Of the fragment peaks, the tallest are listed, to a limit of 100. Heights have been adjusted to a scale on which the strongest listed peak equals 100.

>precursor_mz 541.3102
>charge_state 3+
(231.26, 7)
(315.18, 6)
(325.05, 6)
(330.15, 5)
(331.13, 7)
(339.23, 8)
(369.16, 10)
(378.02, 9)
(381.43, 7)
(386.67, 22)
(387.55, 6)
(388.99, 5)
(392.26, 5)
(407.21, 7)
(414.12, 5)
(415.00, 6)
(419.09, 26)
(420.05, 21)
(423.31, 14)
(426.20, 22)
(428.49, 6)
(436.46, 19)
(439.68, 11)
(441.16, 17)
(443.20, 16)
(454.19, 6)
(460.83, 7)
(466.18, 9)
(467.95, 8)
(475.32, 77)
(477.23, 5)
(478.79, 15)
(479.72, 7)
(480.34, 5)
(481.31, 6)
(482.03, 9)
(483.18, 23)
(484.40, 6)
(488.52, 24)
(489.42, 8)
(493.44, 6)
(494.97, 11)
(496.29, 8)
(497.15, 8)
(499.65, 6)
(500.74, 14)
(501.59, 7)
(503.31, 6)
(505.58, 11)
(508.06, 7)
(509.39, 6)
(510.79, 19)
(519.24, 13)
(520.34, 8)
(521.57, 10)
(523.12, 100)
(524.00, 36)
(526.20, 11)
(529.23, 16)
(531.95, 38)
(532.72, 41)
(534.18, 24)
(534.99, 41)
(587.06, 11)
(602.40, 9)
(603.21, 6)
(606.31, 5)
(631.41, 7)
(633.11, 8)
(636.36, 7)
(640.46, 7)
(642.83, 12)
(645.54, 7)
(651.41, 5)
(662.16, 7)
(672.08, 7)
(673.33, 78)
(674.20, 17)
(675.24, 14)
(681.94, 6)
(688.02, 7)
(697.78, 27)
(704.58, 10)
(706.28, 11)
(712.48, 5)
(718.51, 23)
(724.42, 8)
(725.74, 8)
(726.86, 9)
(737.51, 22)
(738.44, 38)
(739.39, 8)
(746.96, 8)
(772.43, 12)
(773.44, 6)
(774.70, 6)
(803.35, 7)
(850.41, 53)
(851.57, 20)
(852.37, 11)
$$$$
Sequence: DAPKPLDLVANDIIK, probability 99%
Modified residues: none | Molecular formula: C73H124N18O23 | Calculated mass: 1620.9087 Da | Matched intensity: 33% | From protein: fructose-bisphosphatase (KP509_15G024400, A0A8T2T5I1) | Location: 134-148 | Organism: Ceratopteris richardii | Measured neutral mass: 1620.909 Da
Fragment matches:
369.16	b7^2
386.67	y7^2
443.20	y8^2
475.32	b9^2
488.52	y4
489.42	y4 13C
500.74	y9^2
509.39	b5
510.79	b10^2
602.40	y5
673.33	y6
674.20	y6 13C
718.51	y13^2
737.51	b7
738.44	b14^2
772.43	y7
773.44	y7 13C
850.41	b8
851.57	b8 13C

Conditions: Sample species: Ceratopteris richardii. The sample: run type: fraction series; material: frond extract; extract: native extract, size exclusion chromatography. Proteins were subjected to digestion with trypsin. Mass spectrometer: Orbitrap Fusion. The fragment scans are low resolution (about ±0.5 m/z).